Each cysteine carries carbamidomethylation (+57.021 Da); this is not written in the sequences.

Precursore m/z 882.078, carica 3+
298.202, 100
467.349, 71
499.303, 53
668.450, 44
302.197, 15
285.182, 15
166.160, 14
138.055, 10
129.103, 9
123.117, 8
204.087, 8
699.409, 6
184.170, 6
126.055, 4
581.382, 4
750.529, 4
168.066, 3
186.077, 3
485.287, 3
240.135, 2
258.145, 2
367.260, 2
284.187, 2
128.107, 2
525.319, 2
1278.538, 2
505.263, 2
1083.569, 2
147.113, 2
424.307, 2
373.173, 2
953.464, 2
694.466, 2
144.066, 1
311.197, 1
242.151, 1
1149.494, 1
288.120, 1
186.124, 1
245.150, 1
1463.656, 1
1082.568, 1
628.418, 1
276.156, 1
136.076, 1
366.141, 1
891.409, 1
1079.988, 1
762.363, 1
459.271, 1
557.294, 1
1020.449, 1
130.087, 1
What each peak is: y1 +K 147.113; y2 +E 276.156; y4 +TQ 505.263; y6 +QE 762.363; y7 +E 891.409; y8 +E 1020.449; y9 +E 1149.494; y10 +E 1278.538; y12 +GK 1463.656; y19^2+ 1079.988; b2 +KE 258.145; b3 +D 373.173; b5 +IA 557.294; b9 953.464; y1-H2O 129.103; y1-NH3 130.087; b2-H2O 240.135
Peptide: KEDIAIN(-nh3)GEVEGKEEEEQETQEK (confidence 35%)
Neutral mass: 2643.212 Da

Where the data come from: Experimental condition: organism: Mus musculus; material: brain; treatment: sialidase. The sample was digested using trypsin. The peptide ions were fragmented by HCD; the mass spectrometer was Orbitrap Fusion Lumos.